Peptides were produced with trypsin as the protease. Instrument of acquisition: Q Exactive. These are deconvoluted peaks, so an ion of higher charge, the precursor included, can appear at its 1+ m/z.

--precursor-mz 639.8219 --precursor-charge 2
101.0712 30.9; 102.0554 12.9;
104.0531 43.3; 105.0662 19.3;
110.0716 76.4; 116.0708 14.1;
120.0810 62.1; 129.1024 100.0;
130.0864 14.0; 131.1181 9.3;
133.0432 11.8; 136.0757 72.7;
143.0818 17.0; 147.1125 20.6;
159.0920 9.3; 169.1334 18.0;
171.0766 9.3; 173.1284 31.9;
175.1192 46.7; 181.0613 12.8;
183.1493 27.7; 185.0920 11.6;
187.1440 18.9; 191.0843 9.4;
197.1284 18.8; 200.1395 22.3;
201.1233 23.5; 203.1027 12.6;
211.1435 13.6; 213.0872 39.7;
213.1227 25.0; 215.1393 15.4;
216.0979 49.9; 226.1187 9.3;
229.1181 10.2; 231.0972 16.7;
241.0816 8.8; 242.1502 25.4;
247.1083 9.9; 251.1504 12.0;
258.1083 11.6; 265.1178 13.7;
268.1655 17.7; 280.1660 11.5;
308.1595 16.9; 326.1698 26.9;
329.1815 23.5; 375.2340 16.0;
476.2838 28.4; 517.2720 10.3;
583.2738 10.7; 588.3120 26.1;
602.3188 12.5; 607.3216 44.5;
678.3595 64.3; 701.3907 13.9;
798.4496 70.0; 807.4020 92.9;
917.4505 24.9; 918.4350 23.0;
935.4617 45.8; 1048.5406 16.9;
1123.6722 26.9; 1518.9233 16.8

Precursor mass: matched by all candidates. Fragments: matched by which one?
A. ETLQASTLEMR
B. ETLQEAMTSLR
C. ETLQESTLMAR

B - ETLQEAMTSLR.

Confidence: almost certain
Peak assignments: 175.1192 [y1] | 375.2340 [y3] | 476.2838 [y4] | 607.3216 [y5] | 678.3595 [y6] | 807.4020 [y7] | 935.4617 [y8] | 1048.5406 [y9] | 231.0972 [b2] | 917.4505 [y8-H2O] | 918.4350 [y8-NH3] | 213.0872 [b2-H2O] | 326.1698 [b3-H2O] | 583.2738 [b5-H2O] | 102.0554 [a1] | 203.1027 [a2] | 101.0712 [Q immonium] | 104.0531 [M immonium]